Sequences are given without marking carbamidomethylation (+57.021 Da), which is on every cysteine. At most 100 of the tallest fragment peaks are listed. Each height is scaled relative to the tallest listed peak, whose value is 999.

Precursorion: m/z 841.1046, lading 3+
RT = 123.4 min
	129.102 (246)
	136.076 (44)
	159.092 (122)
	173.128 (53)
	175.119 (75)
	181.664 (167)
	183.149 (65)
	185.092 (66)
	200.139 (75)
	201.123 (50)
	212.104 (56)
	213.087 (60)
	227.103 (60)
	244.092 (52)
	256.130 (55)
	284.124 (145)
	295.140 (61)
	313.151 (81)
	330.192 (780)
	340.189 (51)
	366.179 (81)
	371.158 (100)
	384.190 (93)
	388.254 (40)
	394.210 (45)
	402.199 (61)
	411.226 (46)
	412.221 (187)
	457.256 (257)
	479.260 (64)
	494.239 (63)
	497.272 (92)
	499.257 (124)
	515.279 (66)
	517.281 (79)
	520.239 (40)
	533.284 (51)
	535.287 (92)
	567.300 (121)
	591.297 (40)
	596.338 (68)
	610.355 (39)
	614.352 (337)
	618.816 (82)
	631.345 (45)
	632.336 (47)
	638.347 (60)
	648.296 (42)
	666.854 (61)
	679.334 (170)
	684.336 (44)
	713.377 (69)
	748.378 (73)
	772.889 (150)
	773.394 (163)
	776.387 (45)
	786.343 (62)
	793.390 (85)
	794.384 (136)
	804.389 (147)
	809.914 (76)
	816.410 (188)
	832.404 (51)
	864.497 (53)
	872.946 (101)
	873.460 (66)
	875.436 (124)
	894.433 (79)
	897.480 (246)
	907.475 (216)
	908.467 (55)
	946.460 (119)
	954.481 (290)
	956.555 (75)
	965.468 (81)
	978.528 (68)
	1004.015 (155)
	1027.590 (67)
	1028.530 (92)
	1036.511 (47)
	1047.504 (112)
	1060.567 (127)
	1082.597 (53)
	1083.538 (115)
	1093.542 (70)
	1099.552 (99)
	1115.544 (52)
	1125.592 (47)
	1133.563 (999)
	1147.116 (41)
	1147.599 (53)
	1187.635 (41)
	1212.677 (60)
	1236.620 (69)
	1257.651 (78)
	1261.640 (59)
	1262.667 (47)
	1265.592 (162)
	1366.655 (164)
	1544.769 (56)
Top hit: GATTALVYLSPDAKPAATGLESTMR [0.99]
Modifications: none
Formula: C109H181N29O37S
Calculated mass: 2520.2894 Da
Error: +1.0 ppm
Matched intensity: 39%
Bonds covered: 15 of 24
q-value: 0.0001
Species: Mycobacterium tuberculosis
Order taken from the database: G1-A5, P11-D12, G19-E21, S22-M24
Assigned peaks: 136.08 = Y immonium; 175.12 = y_1; 212.10 = b_3-18; 284.12 = internal PDA; 313.15 = b_4-18; 371.16 = internal SPDA; 384.19 = b_5-18; 402.20 = b_5; 412.22 = internal PDAK; 494.24 = y_4; 497.27 = b_6-18; 515.28 = b_6; 596.34 = b_7-18; 614.35 = b_7; 666.85 = y_13^2; 772.89 = y_15^2; 773.39 = y_15^2 13C; 793.39 = y_7; 816.41 = y_16^2; 872.95 = y_17^2; 894.43 = y_8; 954.48 = y_18^2; 965.47 = y_9; 1004.02 = y_19^2; 1036.51 = y_10; 1060.57 = y_20^2; 1115.54 = y_11-18; 1133.56 = y_11; 1261.64 = y_12; 1544.77 = y_15

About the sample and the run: Taxonomy: Mycobacterium tuberculosis H37Rv. The protease used was trypsin. What were the spectra measured on? Orbitrap Eclipse.